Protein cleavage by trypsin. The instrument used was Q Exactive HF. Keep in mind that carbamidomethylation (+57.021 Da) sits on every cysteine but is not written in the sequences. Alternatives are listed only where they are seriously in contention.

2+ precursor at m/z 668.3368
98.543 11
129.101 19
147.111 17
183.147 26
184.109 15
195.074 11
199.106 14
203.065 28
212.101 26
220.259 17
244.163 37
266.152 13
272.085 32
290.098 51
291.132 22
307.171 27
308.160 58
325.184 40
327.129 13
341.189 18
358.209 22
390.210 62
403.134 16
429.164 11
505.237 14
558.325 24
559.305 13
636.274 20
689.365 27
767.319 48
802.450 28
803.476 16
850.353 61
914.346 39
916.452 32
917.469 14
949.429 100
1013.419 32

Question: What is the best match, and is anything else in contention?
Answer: SDSMILMTVNPK - 99%

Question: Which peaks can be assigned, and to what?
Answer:
147.111 y1+
244.163 y2+
358.209 y3+
558.325 y5+
689.365 y6+
802.450 y7+
203.065 b2+
290.098 b3+
129.101 y1-H2O+
272.085 b3-H2O+
403.134 b4-H2O+
Probably co-isolated: NPIVM[+15.9949]MMDSGAR, charge 2, m/z 669.30; its peaks: b2+ 212.101, b3+ 325.184, y4+ 390.210, y5+ 505.237, y6+ 636.274, y7+ 767.319, y8+ 914.346, y9+ 1013.419